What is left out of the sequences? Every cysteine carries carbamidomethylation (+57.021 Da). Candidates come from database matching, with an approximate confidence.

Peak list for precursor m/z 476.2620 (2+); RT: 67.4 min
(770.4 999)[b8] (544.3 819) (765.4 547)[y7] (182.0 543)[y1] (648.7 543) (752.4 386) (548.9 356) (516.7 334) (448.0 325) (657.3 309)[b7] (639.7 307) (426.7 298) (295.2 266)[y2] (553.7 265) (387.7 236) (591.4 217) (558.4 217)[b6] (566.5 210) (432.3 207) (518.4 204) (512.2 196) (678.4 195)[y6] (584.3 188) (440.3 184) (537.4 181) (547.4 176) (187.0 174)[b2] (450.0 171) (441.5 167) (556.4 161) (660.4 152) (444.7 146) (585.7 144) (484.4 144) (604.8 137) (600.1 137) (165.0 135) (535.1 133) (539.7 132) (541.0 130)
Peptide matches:
1. DASGKVVLY (confidence 0.99)
Theoretical neutral mass: 950.5073 Da; Mass error: +2.3 ppm; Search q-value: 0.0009; Protein match: Uncharacterized WD repeat-containing protein C9G1.05 (SPAC9G1.05, O14301); Protein positions: 498-506; Protein's organism: Schizosaccharomyces pombe; Measured neutral mass: 950.509 Da; Order taken from the database: D1-A2, G4-V6

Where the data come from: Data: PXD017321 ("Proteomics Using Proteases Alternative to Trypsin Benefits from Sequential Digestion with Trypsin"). In terms of species, the sample is from Schizosaccharomyces pombe OY26. Peptides were fragmented with CID and the spectra were recorded on LTQ Orbitrap Elite. Fragments were measured at unit resolution, so match them within 0.5 m/z.